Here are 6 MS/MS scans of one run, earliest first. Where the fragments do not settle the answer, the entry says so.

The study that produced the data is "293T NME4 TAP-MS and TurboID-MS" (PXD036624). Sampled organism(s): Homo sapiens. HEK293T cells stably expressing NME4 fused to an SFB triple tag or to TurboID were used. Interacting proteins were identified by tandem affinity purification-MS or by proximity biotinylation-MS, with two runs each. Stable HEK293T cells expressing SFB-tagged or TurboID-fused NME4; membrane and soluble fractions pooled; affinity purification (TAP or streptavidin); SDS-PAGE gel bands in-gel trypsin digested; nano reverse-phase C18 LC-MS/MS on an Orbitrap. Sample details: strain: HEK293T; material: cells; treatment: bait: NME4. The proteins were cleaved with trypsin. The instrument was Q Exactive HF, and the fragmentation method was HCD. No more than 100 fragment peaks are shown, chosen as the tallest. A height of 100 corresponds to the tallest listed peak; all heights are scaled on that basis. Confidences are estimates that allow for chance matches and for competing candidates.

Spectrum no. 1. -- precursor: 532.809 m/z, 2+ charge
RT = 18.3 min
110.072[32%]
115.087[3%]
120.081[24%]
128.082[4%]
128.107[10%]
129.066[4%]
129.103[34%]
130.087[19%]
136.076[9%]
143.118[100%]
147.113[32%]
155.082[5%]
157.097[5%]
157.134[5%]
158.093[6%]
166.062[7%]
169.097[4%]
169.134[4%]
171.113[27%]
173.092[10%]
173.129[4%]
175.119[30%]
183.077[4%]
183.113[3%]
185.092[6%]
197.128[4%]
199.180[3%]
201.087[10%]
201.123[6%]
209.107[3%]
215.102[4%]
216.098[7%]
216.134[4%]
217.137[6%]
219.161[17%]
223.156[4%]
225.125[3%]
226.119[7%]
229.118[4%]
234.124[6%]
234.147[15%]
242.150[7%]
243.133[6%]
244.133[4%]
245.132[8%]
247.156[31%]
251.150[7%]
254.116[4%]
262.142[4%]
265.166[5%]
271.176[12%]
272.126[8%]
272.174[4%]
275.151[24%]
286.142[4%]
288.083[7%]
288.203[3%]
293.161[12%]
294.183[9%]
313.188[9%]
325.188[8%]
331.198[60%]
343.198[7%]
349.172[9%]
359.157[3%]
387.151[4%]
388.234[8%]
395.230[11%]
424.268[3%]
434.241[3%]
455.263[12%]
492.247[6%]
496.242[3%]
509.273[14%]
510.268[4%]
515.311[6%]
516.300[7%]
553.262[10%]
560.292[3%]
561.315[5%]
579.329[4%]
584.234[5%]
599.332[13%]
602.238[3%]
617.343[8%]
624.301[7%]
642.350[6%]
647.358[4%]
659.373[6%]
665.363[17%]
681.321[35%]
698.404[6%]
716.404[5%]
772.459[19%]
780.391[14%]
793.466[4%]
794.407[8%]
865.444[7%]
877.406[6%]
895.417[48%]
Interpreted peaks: 147.113 (y1), 234.147 (y2), 331.198 (y3), 659.373 (y6), 772.459 (y7), 455.263 (y8²⁺), 293.161 (b2), 129.103 (y1-H2O), 130.087 (y1-NH3), 216.134 (y2-H2O), 313.188 (y3-H2O), 642.350 (y6-NH3), 275.151 (b2-H2O), 388.234 (b3-H2O), 617.343 (b5-H2O), 716.404 (b6-H2O), 128.107 (a1), 265.166 (a2), 325.188 (internal LQT-H2O), 343.198 (internal LQT), 110.072 (H immonium)
Suggested sequence: [+42.0106]-LHLQTVPSK
Confidence: probable
Not ruled out: none
Intensity explained: 31%
Backbone bonds with an ion: 6 of 8

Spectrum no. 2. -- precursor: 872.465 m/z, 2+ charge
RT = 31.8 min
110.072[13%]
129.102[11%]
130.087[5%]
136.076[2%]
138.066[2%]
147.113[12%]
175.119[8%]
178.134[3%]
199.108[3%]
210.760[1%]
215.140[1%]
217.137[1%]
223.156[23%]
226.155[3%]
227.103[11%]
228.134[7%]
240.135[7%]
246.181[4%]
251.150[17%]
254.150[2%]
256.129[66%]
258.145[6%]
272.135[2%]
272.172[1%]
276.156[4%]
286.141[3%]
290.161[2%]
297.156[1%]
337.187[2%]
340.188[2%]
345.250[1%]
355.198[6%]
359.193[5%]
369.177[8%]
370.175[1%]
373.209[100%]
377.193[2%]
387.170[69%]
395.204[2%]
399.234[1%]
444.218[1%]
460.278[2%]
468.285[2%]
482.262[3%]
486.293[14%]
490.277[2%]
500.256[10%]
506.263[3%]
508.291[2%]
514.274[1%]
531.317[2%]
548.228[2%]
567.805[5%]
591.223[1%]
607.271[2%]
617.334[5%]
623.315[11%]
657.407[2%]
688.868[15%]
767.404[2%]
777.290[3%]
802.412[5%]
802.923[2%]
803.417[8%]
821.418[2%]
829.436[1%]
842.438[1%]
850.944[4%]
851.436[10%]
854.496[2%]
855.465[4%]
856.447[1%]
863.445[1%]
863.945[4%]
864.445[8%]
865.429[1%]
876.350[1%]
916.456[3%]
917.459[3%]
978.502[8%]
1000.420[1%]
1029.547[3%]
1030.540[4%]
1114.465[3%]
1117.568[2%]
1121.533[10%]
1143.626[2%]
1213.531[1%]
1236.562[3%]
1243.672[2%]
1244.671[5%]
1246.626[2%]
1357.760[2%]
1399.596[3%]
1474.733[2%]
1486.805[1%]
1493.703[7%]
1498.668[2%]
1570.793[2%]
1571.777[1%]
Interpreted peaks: 147.113 (y1), 359.193 (y3), 506.263 (y4), 802.412 (y7), 917.459 (y8), 1030.540 (y9), 1143.626 (y10), 1244.671 (y11), 1357.760 (y12), 1486.805 (y13), 258.145 (b2), 129.102 (y1-H2O), 130.087 (y1-NH3), 240.135 (b2-H2O), 369.177 (b3-H2O), 482.262 (b4-H2O), 863.445 (p-H2O²⁺), 863.945 (p-NH3²⁺)
Suggested sequence: EKEITIIN[+0.9840]PAQFPDK
Confidence: uncertain
Not ruled out: none

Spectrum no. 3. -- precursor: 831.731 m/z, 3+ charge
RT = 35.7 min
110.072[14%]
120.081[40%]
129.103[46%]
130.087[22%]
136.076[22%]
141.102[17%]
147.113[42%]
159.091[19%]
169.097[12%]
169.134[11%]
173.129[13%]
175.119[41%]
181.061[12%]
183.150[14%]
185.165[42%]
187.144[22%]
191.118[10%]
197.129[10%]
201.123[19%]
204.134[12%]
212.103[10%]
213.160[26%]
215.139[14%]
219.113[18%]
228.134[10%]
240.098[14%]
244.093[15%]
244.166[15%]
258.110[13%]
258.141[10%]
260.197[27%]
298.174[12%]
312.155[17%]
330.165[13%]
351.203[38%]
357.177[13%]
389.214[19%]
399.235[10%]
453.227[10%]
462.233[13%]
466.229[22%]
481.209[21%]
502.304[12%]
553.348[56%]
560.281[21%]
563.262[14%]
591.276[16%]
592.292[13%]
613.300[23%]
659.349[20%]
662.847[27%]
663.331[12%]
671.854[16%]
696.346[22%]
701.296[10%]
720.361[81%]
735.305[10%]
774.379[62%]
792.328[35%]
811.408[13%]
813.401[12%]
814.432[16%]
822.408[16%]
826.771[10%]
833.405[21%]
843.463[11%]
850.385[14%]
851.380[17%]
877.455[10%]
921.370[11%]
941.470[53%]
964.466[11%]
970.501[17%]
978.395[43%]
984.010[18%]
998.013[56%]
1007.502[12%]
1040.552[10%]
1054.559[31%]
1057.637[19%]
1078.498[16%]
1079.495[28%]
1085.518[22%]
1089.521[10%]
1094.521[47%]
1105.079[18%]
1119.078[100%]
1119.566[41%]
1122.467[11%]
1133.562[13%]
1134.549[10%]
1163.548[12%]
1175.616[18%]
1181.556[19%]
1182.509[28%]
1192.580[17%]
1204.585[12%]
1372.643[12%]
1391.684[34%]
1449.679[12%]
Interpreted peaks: 147.113 (y1), 462.233 (y3), 591.276 (y4), 1094.521 (y8), 1181.556 (y9), 1391.684 (y11), 696.346 (y11²⁺), 169.097 (b2), 129.103 (y1-H2O), 130.087 (y1-NH3), 1163.548 (y9-H2O), 141.102 (a2), 228.134 (a3), 136.076 (Y immonium), 159.091 (W immonium)
Suggested sequence: APSEEDSLSSVPISPYKDEPW[+31.9898]K
Confidence: uncertain
Not ruled out: none

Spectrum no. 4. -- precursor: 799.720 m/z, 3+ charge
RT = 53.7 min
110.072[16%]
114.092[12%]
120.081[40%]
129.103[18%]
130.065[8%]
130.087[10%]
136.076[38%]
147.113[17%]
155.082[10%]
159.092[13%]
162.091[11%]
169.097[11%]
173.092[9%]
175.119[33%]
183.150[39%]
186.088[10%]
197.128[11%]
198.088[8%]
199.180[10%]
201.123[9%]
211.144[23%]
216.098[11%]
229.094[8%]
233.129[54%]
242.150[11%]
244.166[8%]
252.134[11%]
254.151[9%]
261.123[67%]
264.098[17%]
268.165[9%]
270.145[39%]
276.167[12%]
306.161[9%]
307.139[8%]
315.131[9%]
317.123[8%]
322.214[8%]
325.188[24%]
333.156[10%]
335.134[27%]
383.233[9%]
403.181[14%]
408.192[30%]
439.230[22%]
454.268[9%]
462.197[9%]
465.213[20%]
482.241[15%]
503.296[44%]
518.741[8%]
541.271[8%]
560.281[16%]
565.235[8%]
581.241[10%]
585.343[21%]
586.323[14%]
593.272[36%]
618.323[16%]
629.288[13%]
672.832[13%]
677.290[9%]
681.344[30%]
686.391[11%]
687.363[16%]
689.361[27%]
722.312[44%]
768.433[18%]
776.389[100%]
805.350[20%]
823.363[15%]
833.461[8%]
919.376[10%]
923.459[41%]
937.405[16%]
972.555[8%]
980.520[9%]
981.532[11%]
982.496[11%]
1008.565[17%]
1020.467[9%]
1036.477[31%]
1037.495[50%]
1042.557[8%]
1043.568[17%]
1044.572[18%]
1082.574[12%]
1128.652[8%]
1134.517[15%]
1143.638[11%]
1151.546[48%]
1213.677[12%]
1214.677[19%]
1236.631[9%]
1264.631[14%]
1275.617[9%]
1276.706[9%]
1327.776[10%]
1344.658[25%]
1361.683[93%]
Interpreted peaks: 175.119 (y1), 276.167 (y2), 503.296 (y4), 618.323 (y5), 689.361 (y6), 776.389 (y7), 923.459 (y8), 1037.495 (y9), 1151.546 (y10), 1264.631 (y11), 1361.683 (y12), 681.344 (y12²⁺), 261.123 (b2), 408.192 (b3), 465.213 (b4), 593.272 (b5), 722.312 (b6), 823.363 (b7), 937.405 (b8), 1036.477 (b9), 1020.467 (y9-NH3), 1134.517 (y10-NH3), 1344.658 (y12-NH3), 672.832 (y12-NH3²⁺), 805.350 (b7-H2O), 162.091 (a1), 233.129 (a2), 183.150 (internal PL-CO), 186.088 (internal GQ), 197.128 (internal VP), 198.088 (internal TN-H2O), 201.123 (internal VT), 211.144 (internal PL), 216.098 (internal TN), 229.094 (internal NN), 315.131 (internal GQE), 325.188 (internal PLN), 333.156 (internal FGQ), 439.230 (internal PLNN), 462.197 (internal FGQE), 120.081 (F immonium), 136.076 (Y immonium)
Suggested sequence: [+26.0157]-YAFGQETNVPLNNFSADQVTR
Confidence: probable
Not ruled out: none
Intensity explained: 62%
Backbone bonds with an ion: 18 of 20

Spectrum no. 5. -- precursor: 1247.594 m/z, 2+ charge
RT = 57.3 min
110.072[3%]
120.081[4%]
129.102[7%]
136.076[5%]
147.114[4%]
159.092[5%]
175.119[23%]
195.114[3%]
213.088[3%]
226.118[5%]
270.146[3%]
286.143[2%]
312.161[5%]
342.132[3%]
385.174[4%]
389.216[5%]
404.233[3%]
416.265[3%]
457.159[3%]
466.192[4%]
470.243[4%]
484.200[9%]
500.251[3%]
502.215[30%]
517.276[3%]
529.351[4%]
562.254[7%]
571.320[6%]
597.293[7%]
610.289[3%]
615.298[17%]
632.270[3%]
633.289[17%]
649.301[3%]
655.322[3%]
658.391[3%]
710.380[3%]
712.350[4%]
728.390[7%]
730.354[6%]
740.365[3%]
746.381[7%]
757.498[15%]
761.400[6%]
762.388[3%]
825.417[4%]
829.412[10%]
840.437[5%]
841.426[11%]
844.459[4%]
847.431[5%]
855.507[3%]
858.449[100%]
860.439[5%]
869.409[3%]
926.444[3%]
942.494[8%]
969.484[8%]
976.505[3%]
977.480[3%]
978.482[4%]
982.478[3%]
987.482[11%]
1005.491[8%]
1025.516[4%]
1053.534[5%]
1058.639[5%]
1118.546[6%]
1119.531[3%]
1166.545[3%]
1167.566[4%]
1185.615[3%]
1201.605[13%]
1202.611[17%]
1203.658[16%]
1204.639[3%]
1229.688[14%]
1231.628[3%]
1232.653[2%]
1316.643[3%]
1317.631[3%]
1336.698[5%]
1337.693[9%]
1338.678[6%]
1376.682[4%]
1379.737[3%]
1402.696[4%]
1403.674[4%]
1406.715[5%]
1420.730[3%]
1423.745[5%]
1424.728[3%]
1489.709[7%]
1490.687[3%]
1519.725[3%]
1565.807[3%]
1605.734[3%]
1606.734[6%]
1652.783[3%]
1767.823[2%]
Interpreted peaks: 147.114 (y1), 389.216 (y3), 517.276 (y4), 761.400 (y6), 858.449 (y7), 987.482 (y8), 1118.546 (y9), 1231.628 (y10), 1402.696 (y12), 1489.709 (y13), 1652.783 (y14), 502.215 (b5), 615.298 (b6), 728.390 (b7), 1005.491 (b9), 1376.682 (b13), 129.102 (y1-H2O), 500.251 (y4-NH3), 841.426 (y7-NH3), 969.484 (y8-H2O), 195.114 (b2-H2O), 484.200 (b5-H2O), 597.293 (b6-H2O), 710.380 (b7-H2O), 825.417 (b8-NH3), 1490.687 (b14-NH3), 470.243 (internal PPFQ), 712.350 (internal PPFQNQ), 120.081 (F immonium), 136.076 (Y immonium)
Suggested sequence: [+42.0106]-LGSSDILNYSGNLMEPPFQNQK
Confidence: favoured
Not ruled out: none

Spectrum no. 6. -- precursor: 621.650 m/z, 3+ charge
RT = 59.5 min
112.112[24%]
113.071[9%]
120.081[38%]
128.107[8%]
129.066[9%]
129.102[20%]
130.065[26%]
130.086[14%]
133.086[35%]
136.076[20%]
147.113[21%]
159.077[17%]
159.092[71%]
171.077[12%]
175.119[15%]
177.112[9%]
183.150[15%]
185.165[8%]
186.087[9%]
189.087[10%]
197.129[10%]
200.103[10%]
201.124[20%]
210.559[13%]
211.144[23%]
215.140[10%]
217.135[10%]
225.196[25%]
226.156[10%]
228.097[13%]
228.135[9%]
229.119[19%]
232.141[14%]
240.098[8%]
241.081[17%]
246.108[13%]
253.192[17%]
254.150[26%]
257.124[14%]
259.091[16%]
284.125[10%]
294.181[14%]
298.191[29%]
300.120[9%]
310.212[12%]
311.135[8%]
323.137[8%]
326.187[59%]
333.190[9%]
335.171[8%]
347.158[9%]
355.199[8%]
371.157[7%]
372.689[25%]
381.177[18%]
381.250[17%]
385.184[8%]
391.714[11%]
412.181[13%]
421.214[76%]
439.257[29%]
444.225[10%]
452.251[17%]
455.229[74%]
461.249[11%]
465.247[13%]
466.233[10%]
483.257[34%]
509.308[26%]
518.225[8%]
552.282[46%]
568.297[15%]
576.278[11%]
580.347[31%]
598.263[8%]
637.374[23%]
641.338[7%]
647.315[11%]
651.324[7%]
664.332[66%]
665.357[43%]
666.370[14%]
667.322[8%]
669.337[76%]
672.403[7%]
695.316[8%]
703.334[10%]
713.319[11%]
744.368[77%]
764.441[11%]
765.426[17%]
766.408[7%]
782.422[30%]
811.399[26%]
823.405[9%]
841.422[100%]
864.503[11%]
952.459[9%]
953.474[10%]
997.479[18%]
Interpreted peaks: 147.113 (y1), 333.190 (y2), 461.249 (y3), 576.278 (y4), 647.315 (y5), 744.368 (y6), 372.689 (y6²⁺), 841.422 (y7), 421.214 (y7²⁺), 326.187 (b2), 455.229 (b3), 552.282 (b4), 764.441 (b6), 129.102 (y1-H2O), 130.086 (y1-NH3), 444.225 (y3-NH3), 823.405 (y7-H2O), 952.459 (y8-H2O), 112.112 (a1), 298.191 (a2), 284.125 (internal PAD), 310.212 (internal PLV), 381.177 (internal PPAD), 412.181 (internal PADQ), 439.257 (internal EPLV), 568.297 (internal PLVEE), 598.263 (internal PADQW), 695.316 (internal PPADQW), 159.092 (W immonium)
Suggested sequence: [+26.0157]-LWEPLVEEPPADQWK
Confidence: probable
Not ruled out: none
Intensity explained: 41%
Backbone bonds with an ion: 11 of 14